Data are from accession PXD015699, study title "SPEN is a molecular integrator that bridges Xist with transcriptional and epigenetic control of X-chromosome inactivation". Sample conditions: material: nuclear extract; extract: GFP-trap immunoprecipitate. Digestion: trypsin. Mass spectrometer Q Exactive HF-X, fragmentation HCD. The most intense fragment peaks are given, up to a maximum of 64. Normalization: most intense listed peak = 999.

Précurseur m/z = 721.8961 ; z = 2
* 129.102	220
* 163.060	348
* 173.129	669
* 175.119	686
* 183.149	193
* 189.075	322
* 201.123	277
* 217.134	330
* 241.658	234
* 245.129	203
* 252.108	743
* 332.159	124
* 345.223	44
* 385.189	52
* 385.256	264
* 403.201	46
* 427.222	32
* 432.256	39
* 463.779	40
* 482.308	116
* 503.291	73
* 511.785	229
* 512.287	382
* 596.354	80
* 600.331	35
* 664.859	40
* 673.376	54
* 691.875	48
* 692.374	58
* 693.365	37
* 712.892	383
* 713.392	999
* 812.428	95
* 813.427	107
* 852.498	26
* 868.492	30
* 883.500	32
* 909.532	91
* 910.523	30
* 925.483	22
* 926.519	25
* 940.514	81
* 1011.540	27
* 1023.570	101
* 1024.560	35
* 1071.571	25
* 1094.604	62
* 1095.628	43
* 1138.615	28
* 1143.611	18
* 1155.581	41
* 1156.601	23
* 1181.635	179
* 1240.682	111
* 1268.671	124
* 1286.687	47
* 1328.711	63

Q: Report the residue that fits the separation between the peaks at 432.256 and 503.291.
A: A residue mass of 71.037, that of alanine (A), matches the observed gap of 71.035.

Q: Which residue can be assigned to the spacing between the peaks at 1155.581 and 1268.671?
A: The separation is 113.090, consistent with leucine or isoleucine (L/I) at residue mass 113.084.

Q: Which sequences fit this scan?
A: PFSANGRPLASGIR [high, 99%]

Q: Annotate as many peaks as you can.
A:
* 175.12 = y1 +R
* 345.22 = y3 +GI
* 432.26 = y4 +S
* 503.29 = y5 +A
* 463.78 = y9++
* 673.38 = y13++
* 245.13 = b2 +PF
* 332.16 = b3 +S
* 403.20 = b4 +A
* 940.51 = b9
* 1011.54 = b10 +A
* 1155.58 = b12 +SG
* 1268.67 = b13 +I
* 852.50 = y8-NH3
* 909.53 = y9-NH3
* 1023.57 = y10-NH3
* 512.29 = y10-NH3++
* 1094.60 = y11-NH3
* 1181.64 = y12-NH3
* 1328.71 = y13-NH3
* 664.86 = y13-NH3++
* 385.19 = b4-H2O
* 217.13 = a2
* 1240.68 = a13
* 712.89 = precursor-H2O++
* 713.39 = precursor-NH3++

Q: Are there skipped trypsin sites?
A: No site was missed.

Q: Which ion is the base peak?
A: You are looking at precursor-NH3++ at m/z 713.392, which corresponds to the whole peptide after loss of ammonia.